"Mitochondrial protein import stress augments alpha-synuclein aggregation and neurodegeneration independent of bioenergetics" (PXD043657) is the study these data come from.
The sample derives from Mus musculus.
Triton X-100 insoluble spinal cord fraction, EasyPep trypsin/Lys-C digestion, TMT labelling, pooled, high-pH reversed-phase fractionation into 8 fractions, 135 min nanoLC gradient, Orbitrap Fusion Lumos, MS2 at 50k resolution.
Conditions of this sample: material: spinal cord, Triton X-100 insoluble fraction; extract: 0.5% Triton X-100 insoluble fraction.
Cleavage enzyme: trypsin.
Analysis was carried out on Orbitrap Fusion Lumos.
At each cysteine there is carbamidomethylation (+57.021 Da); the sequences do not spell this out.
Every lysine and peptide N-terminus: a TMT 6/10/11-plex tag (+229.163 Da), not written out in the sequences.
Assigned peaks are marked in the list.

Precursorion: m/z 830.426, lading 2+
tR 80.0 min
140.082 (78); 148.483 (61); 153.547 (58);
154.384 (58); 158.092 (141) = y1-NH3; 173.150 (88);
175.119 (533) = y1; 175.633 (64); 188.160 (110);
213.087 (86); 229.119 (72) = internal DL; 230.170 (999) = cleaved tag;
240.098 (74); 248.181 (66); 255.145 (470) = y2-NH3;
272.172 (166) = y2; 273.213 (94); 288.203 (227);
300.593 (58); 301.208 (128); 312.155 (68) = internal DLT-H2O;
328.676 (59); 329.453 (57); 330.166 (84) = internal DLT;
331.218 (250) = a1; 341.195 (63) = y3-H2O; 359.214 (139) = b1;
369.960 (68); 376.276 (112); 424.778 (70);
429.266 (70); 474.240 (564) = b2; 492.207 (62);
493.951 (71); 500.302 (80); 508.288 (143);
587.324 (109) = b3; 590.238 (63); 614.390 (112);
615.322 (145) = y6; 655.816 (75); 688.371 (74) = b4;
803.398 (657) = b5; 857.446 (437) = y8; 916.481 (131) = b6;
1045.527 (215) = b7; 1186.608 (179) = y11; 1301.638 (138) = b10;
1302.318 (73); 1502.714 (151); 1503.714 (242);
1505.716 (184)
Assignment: EDLTDLEQAGSPR
Match confidence: 0.99
Modified residues: only the fixed ones; Chemical formula: C66[13C]4H115N18[15N]O27; Calculated mass: 1658.8314 Da; Matched intensity: 66%; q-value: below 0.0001; Protein's organism: Mus musculus; Measured neutral mass: 1658.837 Da